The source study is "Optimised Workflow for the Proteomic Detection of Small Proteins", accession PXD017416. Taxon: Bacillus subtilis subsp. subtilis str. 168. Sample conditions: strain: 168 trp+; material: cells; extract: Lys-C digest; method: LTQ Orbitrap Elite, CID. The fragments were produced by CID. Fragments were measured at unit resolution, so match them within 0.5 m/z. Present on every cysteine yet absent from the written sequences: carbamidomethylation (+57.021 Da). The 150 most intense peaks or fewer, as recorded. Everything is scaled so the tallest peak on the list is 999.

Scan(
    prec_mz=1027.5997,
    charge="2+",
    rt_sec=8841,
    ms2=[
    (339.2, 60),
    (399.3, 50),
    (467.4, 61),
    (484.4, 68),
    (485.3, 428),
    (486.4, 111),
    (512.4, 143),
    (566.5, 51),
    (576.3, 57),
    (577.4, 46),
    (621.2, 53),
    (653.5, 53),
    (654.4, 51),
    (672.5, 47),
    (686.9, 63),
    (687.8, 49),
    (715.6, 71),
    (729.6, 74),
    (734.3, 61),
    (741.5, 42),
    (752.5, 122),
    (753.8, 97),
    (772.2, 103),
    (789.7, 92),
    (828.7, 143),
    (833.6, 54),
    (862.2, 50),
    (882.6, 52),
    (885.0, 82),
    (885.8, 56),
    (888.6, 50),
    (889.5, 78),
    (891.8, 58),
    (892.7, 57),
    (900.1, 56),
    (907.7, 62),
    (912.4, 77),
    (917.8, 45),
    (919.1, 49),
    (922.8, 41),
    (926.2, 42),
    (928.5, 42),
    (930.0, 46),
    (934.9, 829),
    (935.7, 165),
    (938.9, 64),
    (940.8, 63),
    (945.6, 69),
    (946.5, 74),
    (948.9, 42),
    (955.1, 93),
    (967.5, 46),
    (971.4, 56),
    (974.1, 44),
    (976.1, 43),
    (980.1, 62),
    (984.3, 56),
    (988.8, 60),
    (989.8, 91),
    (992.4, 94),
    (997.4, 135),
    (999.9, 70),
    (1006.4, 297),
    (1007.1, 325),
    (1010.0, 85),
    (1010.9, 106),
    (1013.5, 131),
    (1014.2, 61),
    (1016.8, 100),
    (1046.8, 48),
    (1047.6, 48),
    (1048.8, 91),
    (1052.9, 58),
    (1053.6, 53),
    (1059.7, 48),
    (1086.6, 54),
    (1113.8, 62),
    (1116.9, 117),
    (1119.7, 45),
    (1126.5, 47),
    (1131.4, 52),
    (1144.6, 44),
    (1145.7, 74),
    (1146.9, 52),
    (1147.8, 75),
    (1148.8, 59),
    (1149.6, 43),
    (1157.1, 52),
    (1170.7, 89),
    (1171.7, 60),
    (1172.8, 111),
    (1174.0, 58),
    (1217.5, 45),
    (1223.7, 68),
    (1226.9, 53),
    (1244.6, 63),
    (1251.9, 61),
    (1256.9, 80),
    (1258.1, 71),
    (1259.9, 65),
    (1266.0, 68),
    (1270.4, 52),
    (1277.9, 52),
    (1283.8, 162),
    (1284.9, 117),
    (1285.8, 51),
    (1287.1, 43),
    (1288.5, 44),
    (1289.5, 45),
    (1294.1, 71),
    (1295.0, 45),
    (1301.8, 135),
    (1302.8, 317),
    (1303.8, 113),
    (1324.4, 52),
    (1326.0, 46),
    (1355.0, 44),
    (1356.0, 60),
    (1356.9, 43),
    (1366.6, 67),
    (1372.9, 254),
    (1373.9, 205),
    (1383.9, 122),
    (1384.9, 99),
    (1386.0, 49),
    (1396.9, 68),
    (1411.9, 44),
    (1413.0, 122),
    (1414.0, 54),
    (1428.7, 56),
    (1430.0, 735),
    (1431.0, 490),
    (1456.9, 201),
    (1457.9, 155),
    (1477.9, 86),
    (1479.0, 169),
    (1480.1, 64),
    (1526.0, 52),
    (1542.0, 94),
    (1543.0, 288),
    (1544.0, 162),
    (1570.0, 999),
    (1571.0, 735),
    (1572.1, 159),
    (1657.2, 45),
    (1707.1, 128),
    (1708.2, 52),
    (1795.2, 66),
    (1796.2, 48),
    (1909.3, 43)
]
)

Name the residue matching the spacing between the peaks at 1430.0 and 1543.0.
Measured gap 113.0 versus residue mass 113.1: a match to leucine or isoleucine (L/I).

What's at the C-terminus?
Lysine, K.

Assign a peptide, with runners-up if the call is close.
ADVLLLGPQVRYMLPQLK (99%)

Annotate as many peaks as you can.
  485.3 y4
  729.6 y6
  1048.8 y8
  1147.8 y9
  1372.9 y11
  1430.0 y12
  1543.0 y13
  772.2 y13²⁺
  828.7 y14²⁺
  885.0 y15²⁺
  934.9 y16²⁺
  992.4 y17²⁺
  399.3 b4
  512.4 b5
  907.7 b9
  1326.0 b12
  1456.9 b13
  1570.0 b14
  1795.2 b16
  467.4 y4-H2O
  1526.0 y13-NH3
  989.8 b10-NH3
  1145.7 b11-NH3
  484.4 a5
  1542.0 a14
  486.4 y4+i
  1148.8 y9+i
  1373.9 y11+i
  1431.0 y12+i
  1457.9 b13+i
  1544.0 y13+i
  1571.0 b14+i
  1796.2 b16+i

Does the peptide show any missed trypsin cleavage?
Total missed: 1 (after R11).

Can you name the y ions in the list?
y4, y6, y8, y9, y11, y12, y13, y14, y15, y16 and y17.

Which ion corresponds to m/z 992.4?
The annotation at m/z 992.4 is y17²⁺, which stands for the last 17 residues (DVLLLGPQVRYMLPQLK), charge 2+.